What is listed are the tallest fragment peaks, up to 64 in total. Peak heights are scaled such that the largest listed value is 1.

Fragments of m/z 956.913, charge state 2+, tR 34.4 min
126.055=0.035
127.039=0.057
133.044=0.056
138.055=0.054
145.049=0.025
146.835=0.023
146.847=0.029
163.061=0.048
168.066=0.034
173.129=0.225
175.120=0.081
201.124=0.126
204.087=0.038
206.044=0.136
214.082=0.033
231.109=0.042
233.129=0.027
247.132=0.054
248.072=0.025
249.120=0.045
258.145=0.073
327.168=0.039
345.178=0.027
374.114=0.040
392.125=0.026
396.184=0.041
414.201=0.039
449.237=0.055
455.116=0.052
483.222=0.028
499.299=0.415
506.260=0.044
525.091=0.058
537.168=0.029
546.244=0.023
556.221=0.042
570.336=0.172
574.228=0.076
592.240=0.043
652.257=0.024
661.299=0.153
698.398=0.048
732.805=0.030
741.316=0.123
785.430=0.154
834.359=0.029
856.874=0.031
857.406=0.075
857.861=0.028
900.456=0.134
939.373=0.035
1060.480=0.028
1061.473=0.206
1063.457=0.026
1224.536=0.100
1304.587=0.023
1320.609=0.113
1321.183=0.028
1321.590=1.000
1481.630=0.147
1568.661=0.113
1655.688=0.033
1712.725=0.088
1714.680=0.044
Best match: not identified
Precursor neutral mass: 1911.811 Da

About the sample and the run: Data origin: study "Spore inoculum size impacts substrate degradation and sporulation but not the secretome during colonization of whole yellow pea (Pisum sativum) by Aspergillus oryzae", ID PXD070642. Organisms in this study: Lathyrus oleraceus and Aspergillus oryzae RIB40. The study asks how spore inoculum size affects solid-state fermentation of whole yellow pea by Aspergillus oryzae, grown for 7 days. Aqueous extracts of colonized peas from different inoculum sizes were compared by secretome proteomics, alongside enzyme assays, colonization, biomass loss and sporulation. Recorded for this sample: material: aqueous extract of colonized pea; time: 7 days; medium: whole yellow pea (solid-state fermentation). For digestion, trypsin was used. Instrument = Orbitrap Exploris 480.